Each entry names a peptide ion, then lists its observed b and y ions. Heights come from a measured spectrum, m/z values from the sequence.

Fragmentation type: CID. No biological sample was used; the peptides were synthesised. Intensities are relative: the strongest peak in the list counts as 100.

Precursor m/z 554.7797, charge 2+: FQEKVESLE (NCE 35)
833.425   100 y7, 704.383   62 y6, 276.134   48 b2, 961.499   46 b8, 481.253   29 b8++,
405.177   24 b3, 533.272   15 b4, 352.695   5 y6++, 417.216   5 y7++, 381.195   3 b6++,
424.711   2 b7++, 477.219   2 y4

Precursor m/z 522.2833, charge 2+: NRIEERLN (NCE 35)
513.278   100 b4, 465.262   9 y7++, 456.257   7 b7++, 399.714   6 b6++, 531.289   4 y4,
402.246   2 y3, 642.321   2 b5, 660.331   2 y5, 773.415   2 y6, 271.151   1 b2

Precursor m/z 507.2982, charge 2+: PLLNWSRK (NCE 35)
803.452   100 y6, 690.368   71 y5, 211.144   47 b2, 402.230   47 y6++, 576.325   29 y4,
458.772   25 y7++, 390.246   18 y3, 434.245   17 b7++, 867.484   15 b7, 324.228   14 b3,
438.271   13 b4, 916.536   11 y7, 624.350   6 b5, 303.214   5 y2, 345.688   4 y5++,
711.382   4 b6, 288.666   1 y4++

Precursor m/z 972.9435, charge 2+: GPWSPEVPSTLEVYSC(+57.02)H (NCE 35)
1192.530   100 y10, 1517.694   37 y13, 753.357   33 b7, 759.351   17 y13++, 802.867   9 y14++,
895.906   9 y15++, 907.398   8 y7, 937.441   8 b9, 944.433   8 y16++, 566.203   7 y4,
1291.599   7 y11, 428.193   6 b4, 794.314   6 y6, 665.271   5 y5, 1280.616   5 b12,
1379.684   5 b13, 654.288   4 b6, 1038.489   4 b10, 1542.747   4 b14, 1604.726   4 y14,
341.161   3 b3, 403.139   3 y3, 1790.805   3 y15, 850.409   2 b8, 1008.445   2 y8,
1095.478   2 y9, 1151.573   2 b11, 596.769   1 y10++, 1420.641   1 y12, 1789.810   1 b16

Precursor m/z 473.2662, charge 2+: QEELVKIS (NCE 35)
347.229   100 y3, 420.745   21 b7++, 446.297   17 y4, 219.134   8 y2, 559.381   8 y5,
599.304   8 b5, 688.424   8 y6, 727.398   8 b6, 258.108   4 b2, 387.151   4 b3

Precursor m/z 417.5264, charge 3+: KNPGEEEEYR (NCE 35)
467.225   100 y3, 596.267   69 y4, 526.262   68 b5, 392.677   67 b7++, 457.199   60 b8++,
328.156   58 b6++, 338.182   58 y2, 504.717   49 y8++, 363.159   40 y5++, 655.305   29 b6,
298.637   28 y4++, 243.145   26 b2, 263.635   26 b5++, 175.119   18 y1, 397.219   15 b4,
561.739   12 y9++, 725.310   11 y5, 538.730   6 b9++, 784.347   6 b7, 199.113   4 b4++,
234.116   4 y3++, 340.198   4 b3, 427.680   3 y6++, 456.191   3 y7++

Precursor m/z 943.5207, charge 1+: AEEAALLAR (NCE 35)
743.441   100 y7, 614.398   65 y6, 585.288   15 b6, 472.204   14 b5, 698.372   13 b7,
543.361   9 y5, 769.409   8 b8, 330.130   4 b3, 872.484   4 y8, 401.167   3 b4

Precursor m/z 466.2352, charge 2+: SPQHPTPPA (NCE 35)
284.160   100 y3, 648.310   65 b6, 421.711   46 b8++, 187.108   18 y2, 450.210   14 b4,
422.719   13 y8++, 482.261   8 y5, 745.363   5 b7, 373.185   4 b7++, 185.092   1 b2,
374.193   1 y7++, 385.208   1 y4, 547.262   1 b5

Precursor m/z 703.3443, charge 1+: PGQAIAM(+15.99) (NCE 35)
467.261   100 b5, 538.298   86 b6, 354.177   67 b4, 283.140   43 b3, 421.212   6 y4,
549.270   5 y5, 237.090   4 y2, 350.174   4 y3, 606.292   4 y6

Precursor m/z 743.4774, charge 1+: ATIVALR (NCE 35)
385.245   100 b4, 456.282   96 b5, 286.176   52 b3, 359.240   35 y3, 569.366   35 b6,
571.393   30 y5, 288.203   22 y2, 458.309   22 y4, 672.440   9 y6

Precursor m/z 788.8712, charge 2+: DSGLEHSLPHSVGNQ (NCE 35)
738.353   100 y7, 839.389   67 b8, 731.358   51 y14++, 715.837   49 b14++, 1073.501   33 b10,
726.305   23 b7, 938.469   22 y9, 1075.528   22 y10, 1259.601   22 b12, 639.273   17 b6,
851.437   13 y8, 504.241   12 y5, 687.842   12 y13++, 1160.533   12 b11, 641.300   11 y6,
318.141   10 y3, 580.770   10 b11++, 630.304   10 b12++, 658.815   9 b13++, 538.268   6 y10++,
602.789   6 y11++, 659.331   6 y12++, 1204.571   6 y11, 1316.623   6 b13, 417.209   5 y4,
502.214   4 b5, 537.254   4 b10++, 936.442   4 b9, 1317.655   3 y12, 1430.666   3 b14,
261.119   2 y2, 373.172   2 b4, 469.738   2 y9++, 260.088   1 b3

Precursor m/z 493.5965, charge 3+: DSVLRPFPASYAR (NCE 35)
589.327   100 y10++, 638.862   60 y11++, 332.674   42 y6++, 284.148   21 y5++, 532.785   18 y9++,
456.751   17 b8++, 408.224   16 b7++, 664.341   14 y6, 815.441   14 b7, 567.289   12 y5,
454.735   11 y8++, 409.219   10 y3, 203.066   8 b2, 175.119   7 y1, 302.135   7 b3,
535.785   6 b10++, 571.320   6 b5, 415.219   4 b4, 682.378   4 y12++, 246.156   3 y2,
496.251   3 y4, 908.462   2 y8, 248.629   1 y4++, 286.164   1 b5++, 334.690   1 b6++

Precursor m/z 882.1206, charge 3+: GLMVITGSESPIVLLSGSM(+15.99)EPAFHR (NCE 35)
1015.504   100 y19++, 1066.028   96 y20++, 1122.570   61 y21++, 986.993   33 y18++, 943.477   27 y17++,
615.353   14 b6, 1172.104   13 y22++, 514.306   10 b5, 835.440   10 y15++, 401.222   8 b4,
302.153   5 b3, 759.407   5 b8, 672.375   4 b7, 975.482   3 b10, 627.336   2 y5,
1047.468   2 y9, 1134.500   2 y10, 756.379   1 y6, 1237.625   1 y23++

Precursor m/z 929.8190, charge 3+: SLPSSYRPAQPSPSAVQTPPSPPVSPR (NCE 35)
467.261   100 y9++, 652.378   53 y6, 1034.563   44 y10, 1068.540   44 b21++, 813.418   42 b16++,
850.952   42 y17++, 1087.553   36 b10, 758.910   31 y15++, 836.462   31 y8, 877.447   31 b17++,
1162.621   24 y11, 1294.167   24 y25++, 999.026   22 y20++, 1215.127   22 b24++, 791.405   20 b7,
1271.638   20 b12, 1854.934   20 b18, 914.981   18 y18++, 763.884   13 b15++, 933.515   13 y9,
1258.643   13 b25++, 359.204   9 y3, 739.410   9 y7, 976.497   9 b19++, 1625.828   9 b16,
326.692   7 y6++, 517.785   7 y10++, 555.325   7 y5, 592.807   7 b11++, 959.495   7 b9,
1077.077   7 y21++, 1158.608   7 y22++, 1261.690   7 y12, 581.814   4 y11++, 635.304   4 b6,
636.323   4 b12++, 666.867   4 y13++, 888.457   4 b8, 1516.812   4 y15, 1526.760   4 b15,
1753.887   4 b17, 418.735   2 y8++, 458.272   2 y4, 728.365   2 b14++, 1202.124   2 y23++,
1245.640   2 y24++